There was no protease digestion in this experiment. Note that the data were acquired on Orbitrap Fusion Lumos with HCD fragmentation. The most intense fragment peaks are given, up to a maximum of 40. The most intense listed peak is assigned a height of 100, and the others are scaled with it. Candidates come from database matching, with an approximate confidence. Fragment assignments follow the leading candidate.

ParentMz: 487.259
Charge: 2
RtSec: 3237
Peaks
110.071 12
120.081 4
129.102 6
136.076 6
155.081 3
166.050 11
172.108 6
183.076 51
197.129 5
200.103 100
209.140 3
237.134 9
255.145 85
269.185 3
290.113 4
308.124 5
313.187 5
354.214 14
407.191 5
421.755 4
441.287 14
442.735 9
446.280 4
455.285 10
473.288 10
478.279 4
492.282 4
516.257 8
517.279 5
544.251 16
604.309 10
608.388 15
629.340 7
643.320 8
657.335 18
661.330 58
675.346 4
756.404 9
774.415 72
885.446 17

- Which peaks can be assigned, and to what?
  b(2) at 200.103; y(2) at 255.145; y(7) at 774.415; y(6) at 661.330; b(2)-17 at 183.076; y(8)-17 at 885.446; y(3) at 354.214; H immonium at 110.071; y(5) at 604.309; y(2)-18 at 237.134; y(7)-18 at 756.404; y(8)-18^2 at 442.735; y(6)-18 at 643.320; Y immonium at 136.076; a(2) at 172.108; y(4) at 517.279; internal GSY at 308.124; internal GSYV at 407.191; b(3) at 313.187; internal GSY-18 at 290.113

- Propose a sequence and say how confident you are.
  {"AQIGSYVHV": 0.99}

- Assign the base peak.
  The peak at m/z 200.103 comes from b(2), that is, the first 2 residues (AQ), charge 1+.

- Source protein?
  Dynactin subunit 5 (DCTN5, Q9BTE1), residues 102 to 110.